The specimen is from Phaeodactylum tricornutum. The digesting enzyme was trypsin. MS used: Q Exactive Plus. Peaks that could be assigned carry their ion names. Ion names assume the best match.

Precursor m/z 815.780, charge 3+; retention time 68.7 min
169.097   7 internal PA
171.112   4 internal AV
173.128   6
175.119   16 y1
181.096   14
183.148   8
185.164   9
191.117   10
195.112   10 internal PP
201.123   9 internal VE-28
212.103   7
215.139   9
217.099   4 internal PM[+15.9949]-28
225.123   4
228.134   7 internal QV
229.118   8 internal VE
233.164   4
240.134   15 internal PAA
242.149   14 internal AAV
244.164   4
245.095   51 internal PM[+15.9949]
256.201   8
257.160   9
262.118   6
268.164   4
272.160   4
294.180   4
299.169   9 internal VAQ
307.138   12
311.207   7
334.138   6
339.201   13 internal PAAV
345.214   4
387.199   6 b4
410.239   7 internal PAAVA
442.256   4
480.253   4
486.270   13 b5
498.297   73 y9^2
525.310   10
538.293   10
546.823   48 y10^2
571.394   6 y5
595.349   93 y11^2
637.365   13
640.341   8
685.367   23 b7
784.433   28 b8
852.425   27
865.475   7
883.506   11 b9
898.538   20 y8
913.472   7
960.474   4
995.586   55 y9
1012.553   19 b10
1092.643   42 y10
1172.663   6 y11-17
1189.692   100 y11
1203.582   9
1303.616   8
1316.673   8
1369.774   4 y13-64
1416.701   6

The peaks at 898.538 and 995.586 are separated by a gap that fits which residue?
Gap: 97.048 | Match: proline (P) | Residue mass: 97.053

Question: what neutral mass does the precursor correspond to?
Neutral mass = 3 × (m/z − 1.00728) = 2444.318 Da.

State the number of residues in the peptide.
23 residues long.

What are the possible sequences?
#1 FPAAVAQVVEPM[+15.9949]PPPPTELAVLR: confident

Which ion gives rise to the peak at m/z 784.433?
m/z 784.433 is b8: the first 8 residues (FPAAVAQV), charge 1+.

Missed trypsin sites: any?
None were missed.